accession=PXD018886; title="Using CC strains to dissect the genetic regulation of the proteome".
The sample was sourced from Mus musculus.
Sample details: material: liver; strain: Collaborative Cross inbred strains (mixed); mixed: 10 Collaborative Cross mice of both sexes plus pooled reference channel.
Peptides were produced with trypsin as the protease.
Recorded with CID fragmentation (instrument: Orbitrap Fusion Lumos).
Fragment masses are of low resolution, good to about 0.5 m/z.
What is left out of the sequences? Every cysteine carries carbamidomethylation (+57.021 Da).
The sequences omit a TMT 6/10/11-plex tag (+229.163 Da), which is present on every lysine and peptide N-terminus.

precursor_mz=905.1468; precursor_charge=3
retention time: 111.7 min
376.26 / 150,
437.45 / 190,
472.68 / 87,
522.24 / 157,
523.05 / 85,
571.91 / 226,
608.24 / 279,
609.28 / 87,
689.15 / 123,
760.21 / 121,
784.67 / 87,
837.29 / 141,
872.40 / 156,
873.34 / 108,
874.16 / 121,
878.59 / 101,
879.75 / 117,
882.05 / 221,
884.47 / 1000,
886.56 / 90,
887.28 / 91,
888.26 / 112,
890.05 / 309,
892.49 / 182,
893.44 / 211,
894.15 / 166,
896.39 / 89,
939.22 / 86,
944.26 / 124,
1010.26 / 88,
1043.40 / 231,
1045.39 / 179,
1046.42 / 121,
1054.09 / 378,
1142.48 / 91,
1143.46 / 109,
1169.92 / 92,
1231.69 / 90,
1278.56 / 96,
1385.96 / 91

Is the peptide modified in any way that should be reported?
The answer is no.

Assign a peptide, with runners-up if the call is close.
DTQDALAVVIEVANHANDTMK (prob. 0.99)

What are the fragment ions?
376.26 (y1); 608.24 (y3); 609.28 (y3+i); 689.15 (b4); 760.21 (b5); 837.29 (y5); 939.22 (b16^2); 944.26 (b7); 1043.40 (b8); 1045.39 (y7); 1046.42 (y7+i); 1142.48 (b9); 1169.92 (b20^2)

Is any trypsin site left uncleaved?
None.

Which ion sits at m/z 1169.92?
The identity of the m/z 1169.92 peak is b20^2: the first 20 residues (DTQDALAVVIEVANHANDTM), charge 2+.

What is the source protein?
FYVE, RhoGEF and PH domain-containing protein 6 (Fgd6, Q69ZL1), residues 1012 to 1032.

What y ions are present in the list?
y1, y3, y5 and y7.